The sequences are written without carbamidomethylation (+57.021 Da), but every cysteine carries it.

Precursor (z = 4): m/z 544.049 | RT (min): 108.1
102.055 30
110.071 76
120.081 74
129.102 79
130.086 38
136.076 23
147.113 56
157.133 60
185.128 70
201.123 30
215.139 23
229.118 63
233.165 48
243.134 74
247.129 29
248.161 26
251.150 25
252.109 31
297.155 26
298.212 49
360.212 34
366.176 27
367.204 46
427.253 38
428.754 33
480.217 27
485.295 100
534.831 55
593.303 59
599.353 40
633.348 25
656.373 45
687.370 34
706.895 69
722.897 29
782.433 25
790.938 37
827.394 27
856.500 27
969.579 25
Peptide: IDIHNPATNEVIGRVPQATK (high)
Chemical formula: C94H157N29O30
Calculated monoisotopic mass: 2172.1651 Da
Share of listed intensity explained: 62%
Cleavages seen: 11 of 19
Protein: Methylmalonate-semialdehyde/malonate-semialdehyde dehydrogenase [acylating], mitochondrial (ALDH6A1, Q02252)
Residues: 57-76
Specificity: one end was not made by the enzyme
Fragment annotation: 485.295 [y9++]; 129.102 [y1-H2O]; 110.071 [imm H]; 706.895 [y13++]; 229.118 [b2]; 593.303 [b5]; 147.113 [y1]; 534.831 [y10++]; 656.373 [y12++]; 599.353 [y11++]; 130.086 [y1-NH3]; 790.938 [y15++]; 687.370 [y19+++]; 428.754 [y8++]; 252.109 [internal HN]; 102.055 [imm E]; 201.123 [a2]; 366.176 [internal DIH]; 480.217 [internal DIHN]; 856.500 [y8]; 248.161 [y2]; 297.155 [b5++]; 782.433 [y15-NH3++]; 251.150 [internal IH]; 969.579 [y9]

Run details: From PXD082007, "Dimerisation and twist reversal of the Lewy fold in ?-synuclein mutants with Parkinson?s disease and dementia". Sample: Homo sapiens. The sample: material: brain; extract: sarkosyl-insoluble fraction; method: label-free LC-MS/MS, Q Exactive Plus. Protein digestion was performed with trypsin. The technique used to fragment the peptides was HCD.